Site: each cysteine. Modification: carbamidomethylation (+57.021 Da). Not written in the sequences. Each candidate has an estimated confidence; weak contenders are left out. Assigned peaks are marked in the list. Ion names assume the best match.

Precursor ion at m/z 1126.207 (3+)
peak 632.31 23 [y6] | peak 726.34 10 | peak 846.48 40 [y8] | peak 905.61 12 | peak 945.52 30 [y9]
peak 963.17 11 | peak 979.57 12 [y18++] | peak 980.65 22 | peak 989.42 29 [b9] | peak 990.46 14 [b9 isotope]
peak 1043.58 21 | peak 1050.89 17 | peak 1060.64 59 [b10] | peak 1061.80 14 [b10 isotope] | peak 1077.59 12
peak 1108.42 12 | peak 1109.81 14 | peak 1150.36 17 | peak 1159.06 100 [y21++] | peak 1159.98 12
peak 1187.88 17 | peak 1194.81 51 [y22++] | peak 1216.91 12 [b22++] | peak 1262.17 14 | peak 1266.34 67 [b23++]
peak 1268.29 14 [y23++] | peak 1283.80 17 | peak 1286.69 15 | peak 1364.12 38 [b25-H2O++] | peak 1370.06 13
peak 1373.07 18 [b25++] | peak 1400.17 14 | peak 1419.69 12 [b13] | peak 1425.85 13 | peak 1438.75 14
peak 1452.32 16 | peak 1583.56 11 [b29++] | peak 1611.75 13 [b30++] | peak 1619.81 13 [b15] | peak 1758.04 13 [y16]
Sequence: GQQINEGDFAPDFTVLDNDLNQVTLADYAGK(+8.01) - high, 90%
PTMs: a heavy SILAC label on K31
Formula: C141[13C]6H222N36[15N]2O53
Explained intensity: 67%
Bonds covered: 10 of 30
Order taken from the database: G1-D8, P11-F13, T14-V15, L16-Q22, T24-L25, A26-A29

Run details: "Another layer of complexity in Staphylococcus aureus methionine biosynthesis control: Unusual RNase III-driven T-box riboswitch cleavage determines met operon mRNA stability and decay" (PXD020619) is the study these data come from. Source organism: Staphylococcus aureus subsp. aureus str. Newman. enzyme=trypsin. Fragmentation was carried out by CID. Low-resolution MS/MS; allow 0.5 m/z on fragment masses.